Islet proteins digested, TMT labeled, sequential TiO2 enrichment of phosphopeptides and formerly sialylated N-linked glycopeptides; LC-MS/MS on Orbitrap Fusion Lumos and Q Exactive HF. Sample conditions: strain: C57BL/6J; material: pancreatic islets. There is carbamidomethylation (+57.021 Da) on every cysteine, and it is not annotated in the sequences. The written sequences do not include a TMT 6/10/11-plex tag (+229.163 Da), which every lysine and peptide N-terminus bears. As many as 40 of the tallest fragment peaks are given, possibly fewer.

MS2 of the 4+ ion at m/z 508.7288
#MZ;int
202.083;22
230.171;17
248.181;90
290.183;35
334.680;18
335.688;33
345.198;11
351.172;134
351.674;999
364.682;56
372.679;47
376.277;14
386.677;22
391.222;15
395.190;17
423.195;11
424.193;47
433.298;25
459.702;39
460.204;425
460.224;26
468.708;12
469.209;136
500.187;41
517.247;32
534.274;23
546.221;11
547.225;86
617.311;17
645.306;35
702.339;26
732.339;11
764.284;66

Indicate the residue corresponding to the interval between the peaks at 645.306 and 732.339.
With a residue mass of 87.032, serine (S) matches the gap of 87.033.

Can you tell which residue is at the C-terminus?
It is lysine (K).

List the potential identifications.
DDGQSDS(+79.97)QAVDGDGK (strong); else DDGQS(+79.97)DSQAVDGDGK (very weak)
Positional isomers that this scan does not fully resolve.

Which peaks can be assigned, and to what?
ion	m/z
y1	376.277
y2	433.298
b1	345.198
b2	460.224
b3	517.247
b4	645.306
b5	732.339
a4	617.311
tag ion	230.171

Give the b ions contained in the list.
b1, b2, b3, b4 and b5.